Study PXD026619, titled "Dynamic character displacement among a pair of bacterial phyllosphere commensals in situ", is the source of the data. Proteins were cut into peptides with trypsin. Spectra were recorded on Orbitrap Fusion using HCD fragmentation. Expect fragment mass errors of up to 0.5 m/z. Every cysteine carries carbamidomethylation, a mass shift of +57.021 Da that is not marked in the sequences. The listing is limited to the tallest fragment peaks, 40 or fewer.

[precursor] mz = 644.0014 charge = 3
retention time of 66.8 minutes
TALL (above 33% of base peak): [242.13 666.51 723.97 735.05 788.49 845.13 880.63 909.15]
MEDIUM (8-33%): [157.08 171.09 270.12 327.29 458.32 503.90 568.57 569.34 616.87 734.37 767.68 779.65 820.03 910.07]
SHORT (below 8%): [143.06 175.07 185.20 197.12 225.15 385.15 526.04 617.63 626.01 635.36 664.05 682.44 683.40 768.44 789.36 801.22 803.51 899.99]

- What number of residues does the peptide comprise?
  18 residues in total.

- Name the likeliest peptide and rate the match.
  #1 LGALEDVGRSESEELGLR [99%]

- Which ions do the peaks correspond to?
  909.15 y17^2, 788.49 y14^2, 666.51 y12^2, 723.97 y13^2, 845.13 y15^2, 880.63 y16^2, 242.13 b3, 171.09 b2, 616.87 y11^2, 779.65 y14-18^2, 458.32 y4, 270.12 y2-18, 157.08 y1-18, 327.29 y3-18 or a4, 899.99 y17-18^2, 803.51 y7, 175.07 y1, 526.04 y14^3, 143.06 a2

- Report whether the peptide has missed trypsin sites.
  1 found, after R9.